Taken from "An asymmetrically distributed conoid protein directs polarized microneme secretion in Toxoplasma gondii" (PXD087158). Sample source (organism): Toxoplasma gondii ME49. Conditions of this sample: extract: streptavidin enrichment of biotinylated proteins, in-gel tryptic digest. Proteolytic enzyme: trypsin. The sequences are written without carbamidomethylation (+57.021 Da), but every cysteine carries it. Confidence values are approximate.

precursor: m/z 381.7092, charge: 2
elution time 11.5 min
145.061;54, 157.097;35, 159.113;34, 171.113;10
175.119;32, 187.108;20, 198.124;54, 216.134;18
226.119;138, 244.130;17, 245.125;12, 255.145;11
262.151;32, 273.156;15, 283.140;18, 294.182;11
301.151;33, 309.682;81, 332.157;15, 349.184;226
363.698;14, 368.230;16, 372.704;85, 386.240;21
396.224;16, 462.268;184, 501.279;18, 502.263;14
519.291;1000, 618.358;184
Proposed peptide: GSVGLSSR
Estimated confidence: very high, 99%
Alternatives: none in contention
Elemental formula: C30H55N11O12
Calculated monoisotopic mass: 761.4032 Da
Precursor error: +0.9 ppm
Backbone bonds with an ion: 6 of 7
Protein match: AP2 domain transcription factor AP2XI-2 (AP2XI2, A0A125YJB8)
Residues whose order the peaks leave open: G1-S2
Assigned peaks: 519.29 y5, 349.18 y3, 618.36 y6, 462.27 y4, 226.12 b3-H2O, 372.70 precursor-H2O^2+, 309.68 y6^2+, 145.06 b2, 157.10 int VG, 159.11 int SV-CO, 301.15 b4, 175.12 y1, 262.15 y2, 187.11 int SV, 283.14 b4-H2O, 216.13 a3, 501.28 y5-H2O, 244.13 b3, 396.22 b5-H2O, 273.16 a4, 332.16 y3-NH3, 502.26 y5-NH3, 245.13 y2-NH3, 171.11 int GL